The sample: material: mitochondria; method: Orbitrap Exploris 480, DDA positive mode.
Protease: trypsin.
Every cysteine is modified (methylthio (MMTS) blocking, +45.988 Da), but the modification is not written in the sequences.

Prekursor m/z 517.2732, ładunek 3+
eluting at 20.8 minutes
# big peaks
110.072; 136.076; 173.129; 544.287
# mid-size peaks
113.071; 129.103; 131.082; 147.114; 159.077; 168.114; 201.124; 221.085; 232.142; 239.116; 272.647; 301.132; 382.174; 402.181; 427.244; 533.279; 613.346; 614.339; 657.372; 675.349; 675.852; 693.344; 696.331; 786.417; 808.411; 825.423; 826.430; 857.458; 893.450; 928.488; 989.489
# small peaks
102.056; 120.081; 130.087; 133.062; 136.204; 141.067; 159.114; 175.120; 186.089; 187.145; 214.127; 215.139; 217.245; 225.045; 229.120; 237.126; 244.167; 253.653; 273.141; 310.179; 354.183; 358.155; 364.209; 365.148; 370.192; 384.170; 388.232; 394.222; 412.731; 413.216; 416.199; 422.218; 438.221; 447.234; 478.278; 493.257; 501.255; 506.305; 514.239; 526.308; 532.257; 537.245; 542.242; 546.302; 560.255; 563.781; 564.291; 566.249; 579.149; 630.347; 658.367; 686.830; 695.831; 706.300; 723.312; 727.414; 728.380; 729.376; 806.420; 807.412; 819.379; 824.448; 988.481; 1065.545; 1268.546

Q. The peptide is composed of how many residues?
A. It has 15 residues.

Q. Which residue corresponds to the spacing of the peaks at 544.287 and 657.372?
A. The residue mass of leucine or isoleucine (L/I) is 113.084, which matches the gap of 113.085.

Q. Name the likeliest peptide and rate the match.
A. SIGQVHAAELPSGQR
Assignment confidence: 0.99
Other contenders: -

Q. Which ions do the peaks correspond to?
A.
| m/z | ion |
|---|---|
| 175.120 | y1+ |
| 447.234 | y4+ |
| 544.287 | y5+ |
| 272.647 | y5++ |
| 657.372 | y6+ |
| 786.417 | y7+ |
| 857.458 | y8+ |
| 928.488 | y9+ |
| 1065.545 | y10+ |
| 533.279 | y10++ |
| 675.349 | y13++ |
| 201.124 | b2+ |
| 893.450 | b9+ |
| 438.221 | b9-H2O++ |
| 173.129 | a2+ |
| 422.218 | internal-GQVH |
| 102.056 | imm. E |
| 110.072 | imm. H |
| 675.852 | y13++ iso1 |

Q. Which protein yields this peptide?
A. Atypical kinase COQ8, mitochondrial (COQ8, P27697), residues 198 to 212.